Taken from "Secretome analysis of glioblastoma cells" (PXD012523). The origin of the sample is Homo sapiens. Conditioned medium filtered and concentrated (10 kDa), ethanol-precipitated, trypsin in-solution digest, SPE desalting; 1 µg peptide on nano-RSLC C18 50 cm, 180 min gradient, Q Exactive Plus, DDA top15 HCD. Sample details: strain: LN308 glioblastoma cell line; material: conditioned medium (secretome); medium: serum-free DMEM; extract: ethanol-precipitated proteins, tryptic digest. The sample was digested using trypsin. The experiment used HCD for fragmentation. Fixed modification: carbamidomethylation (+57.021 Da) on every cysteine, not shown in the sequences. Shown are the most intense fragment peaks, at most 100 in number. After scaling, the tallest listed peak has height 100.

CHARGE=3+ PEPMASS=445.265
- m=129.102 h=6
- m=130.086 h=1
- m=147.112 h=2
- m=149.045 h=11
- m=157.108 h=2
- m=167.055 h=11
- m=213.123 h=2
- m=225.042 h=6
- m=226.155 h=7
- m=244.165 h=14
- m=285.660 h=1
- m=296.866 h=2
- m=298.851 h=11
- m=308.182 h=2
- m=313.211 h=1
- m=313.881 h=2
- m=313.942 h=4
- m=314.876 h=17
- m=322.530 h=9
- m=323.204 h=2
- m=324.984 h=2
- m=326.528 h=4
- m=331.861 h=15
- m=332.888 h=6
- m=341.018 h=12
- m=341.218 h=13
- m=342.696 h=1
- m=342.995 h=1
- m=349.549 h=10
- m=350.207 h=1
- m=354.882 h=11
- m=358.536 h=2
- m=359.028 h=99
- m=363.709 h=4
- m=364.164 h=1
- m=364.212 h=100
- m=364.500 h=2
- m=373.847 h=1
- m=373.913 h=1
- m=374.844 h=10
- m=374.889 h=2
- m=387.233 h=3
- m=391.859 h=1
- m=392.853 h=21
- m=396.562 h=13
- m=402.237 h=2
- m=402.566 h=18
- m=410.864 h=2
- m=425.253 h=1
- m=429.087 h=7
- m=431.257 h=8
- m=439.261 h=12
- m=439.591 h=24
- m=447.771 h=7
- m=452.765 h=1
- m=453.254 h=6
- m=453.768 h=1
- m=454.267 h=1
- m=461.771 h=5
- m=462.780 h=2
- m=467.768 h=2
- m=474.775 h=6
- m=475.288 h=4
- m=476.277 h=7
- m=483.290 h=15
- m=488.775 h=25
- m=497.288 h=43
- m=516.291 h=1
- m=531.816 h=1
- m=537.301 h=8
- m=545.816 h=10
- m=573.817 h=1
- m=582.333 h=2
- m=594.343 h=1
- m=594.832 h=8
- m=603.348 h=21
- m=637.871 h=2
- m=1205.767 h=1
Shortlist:
#1 RRQERPVAPPK (confident)
Mods: none
Molecular formula: C57H100N22O15
Monoisotopic mass: 1332.7739 Da
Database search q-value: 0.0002
Protein match: Isoform 2 of Autotaxin (ENPP2, Q13822-2)
What each peak is: 497.288 -> b8^2 | 488.775 -> b8-17^2 | 439.591 -> p-17^3 | 244.165 -> y2 | 341.218 -> y3 | 439.261 -> p-18^3 | 545.816 -> b9^2 | 537.301 -> b9-17^2 | 226.155 -> y2-18 | 453.254 -> b7-17^2 | 129.102 -> y1-18 | 461.771 -> b7^2 | 363.709 -> b5^2 | 157.108 -> b2^2 | 147.112 -> y1 | 594.343 -> b10^2 | 130.086 -> y1-17 | 285.660 -> b4^2 | 313.211 -> b2 | 452.765 -> b7-18^2